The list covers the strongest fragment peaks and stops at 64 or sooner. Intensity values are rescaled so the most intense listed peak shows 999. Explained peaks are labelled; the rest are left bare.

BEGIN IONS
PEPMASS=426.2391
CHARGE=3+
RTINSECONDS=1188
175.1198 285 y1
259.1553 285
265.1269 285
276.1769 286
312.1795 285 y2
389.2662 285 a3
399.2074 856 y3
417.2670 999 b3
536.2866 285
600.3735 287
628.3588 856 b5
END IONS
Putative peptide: RFLPNLHSHR
Match probability: 99%
Mods: none | Precursor error: +0.5 ppm | Share of listed intensity explained: 71% | Precursor neutral mass: 1275.695 Da | Residues the ladder does not order: R1-L3, P4-N5, L6-H7

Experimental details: A mycobacterial DNA-binding protein with a long lysine-rich intrinsically disordered region was analysed for post-translational modifications by limited trypsin proteolysis. The native mycobacterial protein was compared with a recombinant version expressed in E. coli, which lacked the lysine methylation. Proteolysis: trypsin. The experiment used TripleTOF 5600 as its mass spectrometer.